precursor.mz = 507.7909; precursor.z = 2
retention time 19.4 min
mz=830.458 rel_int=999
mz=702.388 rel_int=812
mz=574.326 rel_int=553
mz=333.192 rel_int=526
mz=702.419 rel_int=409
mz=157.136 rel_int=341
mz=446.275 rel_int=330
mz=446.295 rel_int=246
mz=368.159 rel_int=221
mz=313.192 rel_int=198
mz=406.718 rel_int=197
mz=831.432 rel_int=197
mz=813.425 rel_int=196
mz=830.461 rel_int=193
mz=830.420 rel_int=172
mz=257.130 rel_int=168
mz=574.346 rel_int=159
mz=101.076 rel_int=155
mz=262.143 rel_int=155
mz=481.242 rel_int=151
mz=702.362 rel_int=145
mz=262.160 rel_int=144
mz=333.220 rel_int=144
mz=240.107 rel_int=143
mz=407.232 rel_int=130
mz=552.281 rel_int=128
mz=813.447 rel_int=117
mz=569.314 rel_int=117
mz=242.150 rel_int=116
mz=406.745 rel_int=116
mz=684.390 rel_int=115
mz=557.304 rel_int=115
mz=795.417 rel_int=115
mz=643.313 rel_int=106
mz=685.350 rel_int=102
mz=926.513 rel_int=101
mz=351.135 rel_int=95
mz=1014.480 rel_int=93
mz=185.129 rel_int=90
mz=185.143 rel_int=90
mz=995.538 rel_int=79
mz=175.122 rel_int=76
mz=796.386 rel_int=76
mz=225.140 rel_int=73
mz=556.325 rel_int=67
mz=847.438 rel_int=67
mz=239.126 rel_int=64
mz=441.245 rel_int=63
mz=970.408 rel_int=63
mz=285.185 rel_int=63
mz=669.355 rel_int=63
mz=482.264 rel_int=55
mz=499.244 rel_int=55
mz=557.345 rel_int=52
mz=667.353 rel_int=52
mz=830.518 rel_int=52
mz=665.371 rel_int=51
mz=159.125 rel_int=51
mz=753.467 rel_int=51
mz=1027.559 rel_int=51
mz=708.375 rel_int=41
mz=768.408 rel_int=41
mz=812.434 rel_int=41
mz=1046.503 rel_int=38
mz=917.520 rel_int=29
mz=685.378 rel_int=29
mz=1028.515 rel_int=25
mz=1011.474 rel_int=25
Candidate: ALQQQLASR
Match confidence: 0.99
Formula: C42H75N15O14 | Error: +5.4 ppm | Explained intensity: 57% | Bonds covered: 7 of 8 | Order not shown by the fragments: A1-L2
Explained peaks: 175.122 (y1 +R), 262.143 (y2 +S), 333.192 (y3 +A), 446.275 (y4 +L), 574.326 (y5 +Q), 702.388 (y6 +Q), 830.458 (y7 +Q), 185.129 (b2 +AL), 313.192 (b3 +Q), 441.245 (b4 +Q), 569.314 (b5 +Q), 556.325 (y5-18), 557.304 (y5-17), 684.390 (y6-18), 685.350 (y6-17), 812.434 (y7-18), 813.425 (y7-17), 406.718 (y7-18(2+)), 407.232 (y7-17(2+)), 926.513 (y8-17), 552.281 (b5-17), 665.371 (b6-17), 157.136 (a2), 285.185 (a3), 242.150 (internal LQ), 257.130 (internal QQ)

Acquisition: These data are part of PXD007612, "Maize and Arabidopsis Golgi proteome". Species in the dataset: Arabidopsis thaliana and Zea mays. The protein sample was treated with trypsin for digestion. Instrument = TripleTOF 5600.